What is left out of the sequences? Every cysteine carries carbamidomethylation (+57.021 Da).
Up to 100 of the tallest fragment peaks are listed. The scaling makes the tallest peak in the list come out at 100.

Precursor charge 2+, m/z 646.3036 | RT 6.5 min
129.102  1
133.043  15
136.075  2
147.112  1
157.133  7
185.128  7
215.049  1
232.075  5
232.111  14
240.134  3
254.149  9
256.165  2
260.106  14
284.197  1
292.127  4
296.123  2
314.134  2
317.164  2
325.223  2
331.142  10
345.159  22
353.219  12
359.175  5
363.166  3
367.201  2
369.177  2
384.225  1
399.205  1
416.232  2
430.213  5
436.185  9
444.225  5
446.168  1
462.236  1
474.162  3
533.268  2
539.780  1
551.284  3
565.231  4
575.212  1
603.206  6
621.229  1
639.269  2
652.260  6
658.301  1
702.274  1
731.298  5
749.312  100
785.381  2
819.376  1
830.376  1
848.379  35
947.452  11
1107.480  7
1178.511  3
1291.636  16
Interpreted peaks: 147.11 [y1], 436.19 [y3], 565.23 [y4], 652.26 [y5], 749.31 [y6], 848.38 [y7], 947.45 [y8], 1107.48 [y9], 1178.51 [y10], 185.13 [b2], 345.16 [b3], 444.23 [b4], 129.10 [y1-H2O], 731.30 [y6-H2O], 830.38 [y7-H2O], 157.13 [a2], 317.16 [a3], 416.23 [a4], 232.08 [internal AC], 232.11 [internal CV-CO], 260.11 [internal CV], 296.12 [internal PSE-H2O], 314.13 [internal PSE], 331.14 [internal ACV], 359.18 [internal CVV], 430.21 [internal ACVV], 474.16 [internal PSEC], 603.21 [internal PSECE], 133.04 [imm(C(cam))]
Sequence: IACVVPSECEK, 99%
Elemental formula: C53H90N14O19S2
Mass error: -1.7 ppm
Share of listed intensity explained: 80%
Backbone bonds with an ion: 9 of 10
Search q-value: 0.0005

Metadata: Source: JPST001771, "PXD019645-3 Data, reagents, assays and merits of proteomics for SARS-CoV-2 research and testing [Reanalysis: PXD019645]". Conditions of this sample: material: cells. The digest was prepared with trypsin. Measurements were performed with Orbitrap Fusion Lumos as the instrument.